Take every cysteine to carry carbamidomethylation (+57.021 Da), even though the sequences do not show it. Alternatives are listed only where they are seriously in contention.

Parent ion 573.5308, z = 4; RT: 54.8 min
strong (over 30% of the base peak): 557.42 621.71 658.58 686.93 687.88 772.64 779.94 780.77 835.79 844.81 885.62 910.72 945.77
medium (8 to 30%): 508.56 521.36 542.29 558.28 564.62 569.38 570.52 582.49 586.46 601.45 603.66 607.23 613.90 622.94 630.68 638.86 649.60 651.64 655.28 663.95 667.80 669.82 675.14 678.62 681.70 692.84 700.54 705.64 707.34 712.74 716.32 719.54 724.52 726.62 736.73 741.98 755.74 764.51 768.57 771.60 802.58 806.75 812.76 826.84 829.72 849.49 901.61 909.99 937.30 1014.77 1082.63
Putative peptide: SANEAMEWMNNKLNLQNKR (secure)
Mods: none; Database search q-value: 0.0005; Protein match: Heat shock 70 kDa protein 4 (HSPA4, A0A6J0UM87); Organism: Pogona vitticeps; Observed mass: 2290.094 Da; Order taken from the database: S1-E4, A5-M6, N11-K12, L15-R19
Identified fragments: 844.81 (y13++), 945.77 (y15++), 686.93 (y11++), 621.71 (y10++), 779.94 (y12++), 772.64 (y6), 885.62 (y7), 658.58 (y5), 564.62 (y9++), 569.38 (parent-H2O++++)

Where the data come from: Derived from Pogona vitticeps. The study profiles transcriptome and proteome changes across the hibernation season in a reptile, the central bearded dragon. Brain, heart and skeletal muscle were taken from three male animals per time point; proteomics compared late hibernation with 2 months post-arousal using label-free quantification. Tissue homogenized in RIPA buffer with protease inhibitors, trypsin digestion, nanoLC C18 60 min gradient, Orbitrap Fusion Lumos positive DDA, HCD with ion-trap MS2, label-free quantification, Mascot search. Proteolysis was carried out with trypsin. Instrument used: Orbitrap Fusion Lumos. Fragment m/z values are accurate only to about 0.5.